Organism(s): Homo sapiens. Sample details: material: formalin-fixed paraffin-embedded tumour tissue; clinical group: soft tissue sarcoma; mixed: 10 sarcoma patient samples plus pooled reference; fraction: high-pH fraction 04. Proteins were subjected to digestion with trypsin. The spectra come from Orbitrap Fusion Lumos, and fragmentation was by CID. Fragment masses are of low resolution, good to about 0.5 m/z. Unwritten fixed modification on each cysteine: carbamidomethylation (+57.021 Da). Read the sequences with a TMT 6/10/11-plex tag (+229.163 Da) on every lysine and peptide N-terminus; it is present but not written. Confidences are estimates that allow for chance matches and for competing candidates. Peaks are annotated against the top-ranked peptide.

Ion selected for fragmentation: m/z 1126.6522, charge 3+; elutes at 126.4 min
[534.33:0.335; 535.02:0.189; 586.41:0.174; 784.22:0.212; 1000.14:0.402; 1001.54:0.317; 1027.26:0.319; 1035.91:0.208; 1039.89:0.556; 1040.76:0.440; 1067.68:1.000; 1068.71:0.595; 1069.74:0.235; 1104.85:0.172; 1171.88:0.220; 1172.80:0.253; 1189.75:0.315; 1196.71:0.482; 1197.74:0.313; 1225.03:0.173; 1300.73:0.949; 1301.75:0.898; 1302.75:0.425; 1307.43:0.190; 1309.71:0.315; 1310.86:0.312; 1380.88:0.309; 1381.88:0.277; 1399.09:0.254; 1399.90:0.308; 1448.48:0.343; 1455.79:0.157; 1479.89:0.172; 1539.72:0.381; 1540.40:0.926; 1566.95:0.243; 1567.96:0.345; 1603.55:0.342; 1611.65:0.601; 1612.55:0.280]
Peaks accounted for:
y7 1067.68
b12 1300.73
b12 iso1 1301.75
y7 iso1 1068.71
y16^2+ 1039.89
y8 1196.71
y27^2+ 1539.72
y7^2+ 534.33
b9 1001.54
y9 1309.71
y8 iso1 1197.74
y9 iso1 1310.86
y10 1380.88
y10 iso1 1381.88
y24^2+ 1399.09
y11 1566.95
y11^2+ or b15-18^2+ 784.22
b11^2+ 586.41
y20^2+ 1225.03
y25^2+ 1455.79
Likeliest peptide: APALGGSFAGLEPMGLLWALEPEKPLVR (prob. 90%)
Modifications: only the fixed ones
Calculated mass: 3376.8987 Da
Precursor error: +10.7 ppm
Matched intensity: 55%
Backbone bonds with an ion: 12 of 27
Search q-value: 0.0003
Order taken from the database: P2-A3, G5-F8, G10-L11, P13-L17, P22-R28